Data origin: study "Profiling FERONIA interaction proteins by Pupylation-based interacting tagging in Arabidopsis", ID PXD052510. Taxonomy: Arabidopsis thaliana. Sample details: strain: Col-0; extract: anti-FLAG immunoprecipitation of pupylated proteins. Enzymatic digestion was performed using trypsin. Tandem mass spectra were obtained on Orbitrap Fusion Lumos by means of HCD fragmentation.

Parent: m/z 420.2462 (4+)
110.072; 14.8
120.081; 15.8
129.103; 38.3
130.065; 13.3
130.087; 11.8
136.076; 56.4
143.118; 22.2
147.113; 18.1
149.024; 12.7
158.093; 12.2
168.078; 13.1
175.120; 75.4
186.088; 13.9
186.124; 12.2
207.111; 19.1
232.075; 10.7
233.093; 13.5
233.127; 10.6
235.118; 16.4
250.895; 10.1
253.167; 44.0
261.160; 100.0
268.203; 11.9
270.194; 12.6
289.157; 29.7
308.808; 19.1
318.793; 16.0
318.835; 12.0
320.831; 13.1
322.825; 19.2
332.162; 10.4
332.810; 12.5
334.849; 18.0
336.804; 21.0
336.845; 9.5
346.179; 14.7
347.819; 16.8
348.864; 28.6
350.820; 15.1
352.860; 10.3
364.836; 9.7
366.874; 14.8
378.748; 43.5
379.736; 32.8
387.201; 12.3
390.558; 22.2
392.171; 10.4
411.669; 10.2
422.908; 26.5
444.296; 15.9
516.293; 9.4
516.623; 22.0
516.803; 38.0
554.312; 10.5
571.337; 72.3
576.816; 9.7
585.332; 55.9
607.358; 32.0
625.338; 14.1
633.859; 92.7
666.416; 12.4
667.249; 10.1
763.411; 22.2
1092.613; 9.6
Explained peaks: y1 +R at 175.120, y6 at 763.411, y8²⁺ +LR at 516.803, y9²⁺ +H at 585.332, y9³⁺ at 390.558, y10²⁺ +P at 633.859, y10³⁺ at 422.908, y1-NH3 at 158.093, y4-H2O²⁺ at 289.157, y9-NH3²⁺ at 576.816, immonium H at 110.072, immonium Y at 136.076
Proposed peptide: IQGIPHLRPAEYKR, 90%
PTMs: none
Formula: C76H124N24O19
Theoretical neutral mass: 1676.9475 Da
Error: +4.9 ppm